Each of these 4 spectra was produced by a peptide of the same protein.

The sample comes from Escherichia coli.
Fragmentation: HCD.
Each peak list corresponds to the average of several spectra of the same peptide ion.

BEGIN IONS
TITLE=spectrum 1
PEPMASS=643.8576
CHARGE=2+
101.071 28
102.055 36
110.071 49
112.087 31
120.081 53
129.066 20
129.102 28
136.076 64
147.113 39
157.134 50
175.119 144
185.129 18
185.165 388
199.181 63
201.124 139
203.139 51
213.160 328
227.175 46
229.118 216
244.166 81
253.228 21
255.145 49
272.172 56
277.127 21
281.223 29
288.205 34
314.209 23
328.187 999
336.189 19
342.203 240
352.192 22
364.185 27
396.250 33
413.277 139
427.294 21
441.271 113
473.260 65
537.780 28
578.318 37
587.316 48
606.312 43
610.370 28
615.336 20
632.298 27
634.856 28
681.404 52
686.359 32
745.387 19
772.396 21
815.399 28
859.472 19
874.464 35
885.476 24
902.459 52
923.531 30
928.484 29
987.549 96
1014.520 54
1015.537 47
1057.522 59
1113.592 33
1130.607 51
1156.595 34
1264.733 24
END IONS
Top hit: IVELEAPQLPR plus a sodium ion in place of a proton (+21.982 Da), site not determined, 99%
Ion assignments:
175.119 y1
272.172 y2
610.370 y5
681.404 y6
473.260 y8++
537.780 y9++
587.316 y10++
213.160 b2
342.203 b3
606.312 b5
902.459 b8
1015.537 b9
255.145 y2-NH3
815.399 y7-NH3
928.484 y8-NH3
1057.522 y9-NH3
1156.595 y10-NH3
185.165 a2
314.209 a3
578.318 a5
874.464 a8
987.549 a9
634.856 parent-H2O++
101.071 imm. Q
102.055 imm. E
112.087 imm. R-NH3

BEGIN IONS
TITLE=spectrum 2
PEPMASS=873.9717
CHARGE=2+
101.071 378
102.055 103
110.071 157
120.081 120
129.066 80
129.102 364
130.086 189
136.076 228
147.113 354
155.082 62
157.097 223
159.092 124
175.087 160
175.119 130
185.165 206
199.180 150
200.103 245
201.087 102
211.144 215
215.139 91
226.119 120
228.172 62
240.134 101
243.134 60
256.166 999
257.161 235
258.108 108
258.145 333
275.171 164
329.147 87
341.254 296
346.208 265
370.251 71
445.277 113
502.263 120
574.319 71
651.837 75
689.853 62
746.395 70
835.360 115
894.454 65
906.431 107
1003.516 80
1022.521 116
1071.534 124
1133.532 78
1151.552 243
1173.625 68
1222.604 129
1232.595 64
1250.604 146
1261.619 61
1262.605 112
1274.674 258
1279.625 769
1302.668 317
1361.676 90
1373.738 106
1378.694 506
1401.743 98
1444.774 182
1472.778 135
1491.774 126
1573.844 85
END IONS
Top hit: VGVIVGAEQQVAEVAQK and a sodium ion in place of a proton (+21.982 Da), position not fixed by the fragments, 99%
Ion assignments:
147.113 y1
275.171 y2
346.208 y3
445.277 y4
574.319 y5
1222.604 y11
1279.625 y12
1378.694 y13
689.853 y13++
1491.774 y14
746.395 y14++
157.097 b2
256.166 b3
1003.516 b10
1173.625 b12
1302.668 b13
1401.743 b14
1472.778 b15
130.086 y1-NH3
257.161 y2-H2O
258.145 y2-NH3
1261.619 y12-H2O
1262.605 y12-NH3
1361.676 y13-NH3
129.102 a2
228.172 a3
1274.674 a13
1373.738 a14
1444.774 a15
129.066 int. GA
200.103 int. AQ
201.087 int. AE
101.071 imm. Q
102.055 imm. E

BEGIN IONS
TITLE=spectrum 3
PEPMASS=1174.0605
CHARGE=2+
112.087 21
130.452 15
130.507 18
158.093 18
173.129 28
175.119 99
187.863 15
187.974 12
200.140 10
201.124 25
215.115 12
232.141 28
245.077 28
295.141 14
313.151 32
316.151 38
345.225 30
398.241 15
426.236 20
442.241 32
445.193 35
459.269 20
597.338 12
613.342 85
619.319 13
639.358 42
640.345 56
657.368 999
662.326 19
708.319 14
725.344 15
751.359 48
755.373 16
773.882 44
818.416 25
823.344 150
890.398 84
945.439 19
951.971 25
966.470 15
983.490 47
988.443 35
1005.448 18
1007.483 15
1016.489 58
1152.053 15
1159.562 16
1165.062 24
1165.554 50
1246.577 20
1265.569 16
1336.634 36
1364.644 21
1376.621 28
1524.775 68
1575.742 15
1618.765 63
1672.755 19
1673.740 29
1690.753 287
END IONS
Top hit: SLDELQDGSQVAVPNDPTNLGR with a sodium ion in place of a proton (+21.982 Da) (unlocalised), 99%
Ion assignments:
175.119 y1
232.141 y2
345.225 y3
459.269 y4
657.368 y6
983.490 y9
1524.775 y15
951.971 y18++
1016.489 y19++
201.124 b2
316.151 b3
445.193 b4
823.344 b7
1265.569 b12
1690.753 b16
158.093 y1-NH3
215.115 y2-NH3
442.241 y4-NH3
639.358 y6-H2O
640.345 y6-NH3
755.373 y7-NH3
966.470 y9-NH3
1007.483 y19-H2O++
1672.755 b16-H2O
1673.740 b16-NH3
173.129 a2
1165.062 parent-H2O++
1165.554 parent-NH3++
245.077 int. DE
295.141 int. PTN-H2O
313.151 int. PTN
398.241 int. QVAV
426.236 int. PTNL
112.087 imm. R-NH3

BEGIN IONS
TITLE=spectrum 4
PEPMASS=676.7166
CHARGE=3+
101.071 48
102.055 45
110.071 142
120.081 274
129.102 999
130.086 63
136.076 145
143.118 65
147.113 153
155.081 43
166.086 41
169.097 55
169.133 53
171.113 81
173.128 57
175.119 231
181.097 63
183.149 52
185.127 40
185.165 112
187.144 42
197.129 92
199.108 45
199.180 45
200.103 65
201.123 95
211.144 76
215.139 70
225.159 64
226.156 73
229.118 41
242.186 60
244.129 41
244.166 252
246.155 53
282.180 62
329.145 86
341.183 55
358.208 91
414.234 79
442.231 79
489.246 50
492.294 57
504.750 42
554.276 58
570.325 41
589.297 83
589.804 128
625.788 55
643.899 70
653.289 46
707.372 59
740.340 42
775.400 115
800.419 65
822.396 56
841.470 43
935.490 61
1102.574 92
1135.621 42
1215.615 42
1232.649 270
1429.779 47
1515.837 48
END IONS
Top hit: LKDGVGLLPTVLDVVENPK with a sodium ion in place of a proton (+21.982 Da); the site is not settled, 99%
Ion assignments:
147.113 y1
244.166 y2
358.208 y3
707.372 y6
822.396 y7
935.490 y8
1232.649 y11
1515.837 y14
242.186 b2
414.234 b4
570.325 b6
129.102 y1-H2O
130.086 y1-NH3
226.156 y2-H2O
341.183 y3-NH3
1215.615 y11-NH3
225.159 b2-NH3
199.108 b4-NH3++
329.145 int. DGVG

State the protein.
D-methionine-binding lipoprotein MetQ (metQ, P28635).

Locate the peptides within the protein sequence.
VGVIVGAEQQVAEVAQK (35-51), SLDELQDGSQVAVPNDPTNLGR (123-144), LKDGVGLLPTVLDVVENPK (157-175), IVELEAPQLPR (179-189).

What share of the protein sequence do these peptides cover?
Covered: 69 of 271 residues = 25%.